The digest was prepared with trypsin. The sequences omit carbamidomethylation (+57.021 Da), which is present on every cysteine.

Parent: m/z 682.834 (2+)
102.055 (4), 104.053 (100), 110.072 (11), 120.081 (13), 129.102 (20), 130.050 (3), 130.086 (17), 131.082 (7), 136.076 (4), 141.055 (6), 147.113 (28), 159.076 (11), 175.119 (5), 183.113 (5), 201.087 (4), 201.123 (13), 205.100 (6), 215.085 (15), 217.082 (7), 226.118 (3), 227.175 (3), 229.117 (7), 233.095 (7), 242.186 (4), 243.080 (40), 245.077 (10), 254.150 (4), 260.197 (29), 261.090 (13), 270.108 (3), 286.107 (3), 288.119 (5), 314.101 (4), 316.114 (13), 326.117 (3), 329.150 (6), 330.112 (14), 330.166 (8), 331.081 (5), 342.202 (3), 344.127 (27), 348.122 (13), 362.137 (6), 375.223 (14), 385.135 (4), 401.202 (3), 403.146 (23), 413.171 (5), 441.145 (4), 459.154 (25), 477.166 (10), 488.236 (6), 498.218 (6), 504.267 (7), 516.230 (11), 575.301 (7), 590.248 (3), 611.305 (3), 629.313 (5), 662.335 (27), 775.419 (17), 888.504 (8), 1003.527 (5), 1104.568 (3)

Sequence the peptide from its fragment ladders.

In neutral form, the 2+ precursor at m/z 682.834 has a mass of 1363.653 Da.

y fragments, read from the C-terminus, starting with one water and one proton (19.018):
y1 147.113: +128.095 = K
y2 260.197: +113.084 = L/I
y3 375.223: +115.026 = D
y4 504.267: +129.044 = E
y5 575.301: +71.034 = A
y6 662.335: +87.034 = S
y7 775.419: +113.084 = L/I
y8 888.504: +113.085 = L/I
y9 1003.527: +115.023 = D
y10 1104.568: +101.041 = T
From the last y ion up to MH+: 260.09 = maybe E + M; order not shown

b ladder from the N-terminus, baseline proton = 1.007:
b1 130.050: +129.043 = tentatively E
b2 261.090: +131.040 = M
b3 362.137: +101.047 = T
b4 477.166: +115.029 = D
b5 590.248: +113.082 = L/I

Result: [gap 129.043]MTDLLSAEDLK, incomplete where a mass is shown. Leu and Ile weigh the same, so both are written L.

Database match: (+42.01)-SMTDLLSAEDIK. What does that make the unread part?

129.043 Da is (+42.01)-S, whose residues add up to 129.043.
Total: 1363.654 Da calculated, 1363.653 Da from the precursor.

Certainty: 99%
Fragment assignments: 147.113 is y1 +K, 260.197 is y2 +I, 375.223 is y3 +D, 504.267 is y4 +E, 575.301 is y5 +A, 662.335 is y6 +S, 775.419 is y7 +L, 888.504 is y8 +L, 1003.527 is y9 +D, 1104.568 is y10 +T, 130.050 is b1 +(+42.01)-S, 261.090 is b2 +M, 362.137 is b3 +T, 477.166 is b4 +D, 590.248 is b5 +L, 129.102 is y1-H2O, 130.086 is y1-NH3, 242.186 is y2-H2O, 243.080 is b2-H2O, 344.127 is b3-H2O, 459.154 is b4-H2O, 102.055 is a1, 233.095 is a2, 131.082 is int SA-CO, 159.076 is int SA, 183.113 is int LS-H2O, 201.087 is int AE, 201.123 is int LS, 217.082 is int TD, 227.175 is int LL, 229.117 is int DL, 245.077 is int ED, 270.108 is int SAE-H2O, 288.119 is int SAE, 316.114 is int AED, 330.112 is int MTD-H2O, 330.166 is int TDL, 342.202 is int DLL, 348.122 is int MTD, 401.202 is int LSAE, 403.146 is int SAED, 104.053 is imm M